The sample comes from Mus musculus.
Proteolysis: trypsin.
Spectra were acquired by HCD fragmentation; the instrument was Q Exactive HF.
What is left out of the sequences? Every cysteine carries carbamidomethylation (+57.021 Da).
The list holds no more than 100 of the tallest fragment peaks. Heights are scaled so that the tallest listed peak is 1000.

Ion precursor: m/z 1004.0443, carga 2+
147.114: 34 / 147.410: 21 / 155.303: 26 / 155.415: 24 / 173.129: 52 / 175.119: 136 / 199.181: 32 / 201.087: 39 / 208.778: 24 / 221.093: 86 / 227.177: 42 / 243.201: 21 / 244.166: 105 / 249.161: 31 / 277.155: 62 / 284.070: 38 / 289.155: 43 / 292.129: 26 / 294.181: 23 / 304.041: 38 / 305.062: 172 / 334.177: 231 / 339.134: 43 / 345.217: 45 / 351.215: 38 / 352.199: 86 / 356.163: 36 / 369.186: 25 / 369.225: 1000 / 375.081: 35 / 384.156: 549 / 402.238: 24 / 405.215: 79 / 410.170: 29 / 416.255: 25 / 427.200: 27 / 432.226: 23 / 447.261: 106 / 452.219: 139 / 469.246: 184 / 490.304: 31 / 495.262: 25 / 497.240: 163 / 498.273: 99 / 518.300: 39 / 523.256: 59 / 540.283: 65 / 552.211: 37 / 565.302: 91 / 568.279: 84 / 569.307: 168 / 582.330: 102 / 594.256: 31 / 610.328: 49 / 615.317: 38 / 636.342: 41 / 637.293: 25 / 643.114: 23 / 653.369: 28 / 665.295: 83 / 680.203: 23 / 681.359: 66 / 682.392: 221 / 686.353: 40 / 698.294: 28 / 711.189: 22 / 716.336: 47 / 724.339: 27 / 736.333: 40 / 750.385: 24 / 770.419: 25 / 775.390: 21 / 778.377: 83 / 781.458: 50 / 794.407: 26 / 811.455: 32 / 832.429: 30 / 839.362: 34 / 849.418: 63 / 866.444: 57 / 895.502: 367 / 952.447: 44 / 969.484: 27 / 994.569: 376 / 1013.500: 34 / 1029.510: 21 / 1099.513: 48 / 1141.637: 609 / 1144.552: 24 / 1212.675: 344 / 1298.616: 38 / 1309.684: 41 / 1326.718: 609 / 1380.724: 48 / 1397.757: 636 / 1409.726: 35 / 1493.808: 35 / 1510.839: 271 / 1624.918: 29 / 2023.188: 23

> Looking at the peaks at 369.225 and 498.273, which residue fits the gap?
A residue mass of 129.043, that of glutamate (E), matches the observed gap of 129.048.

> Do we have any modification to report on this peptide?
Nope.

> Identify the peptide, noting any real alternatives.
YGYLLANAFVNVLAEPPR
Posterior probability: 0.99

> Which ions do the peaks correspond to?
- y1, 175.12
- internal LL-CO, 199.18
- internal AE, 201.09
- b2, 221.09
- internal LL, 227.18
- internal YL-CO, 249.16
- internal YL, 277.16
- internal GYL, 334.18
- y3-H2O, 351.22
- y3-NH3, 352.20
- a3, 356.16
- y3, 369.23
- b3, 384.16
- internal NAFV, 432.23
- internal GYLL, 447.26
- a4, 469.25
- b4, 497.24
- y4, 498.27
- y5, 569.31
- a5, 582.33
- b5, 610.33
- a6, 653.37
- b6, 681.36
- y6, 682.39
- b7-NH3, 778.38
- y7, 781.46
- b8-NH3, 849.42
- b8, 866.44
- y8, 895.50
- y9, 994.57
- y10, 1141.64
- y11, 1212.68
- y12-NH3, 1309.68
- y12, 1326.72
- y13-NH3, 1380.72
- y13, 1397.76
- y14-NH3, 1493.81
- y14, 1510.84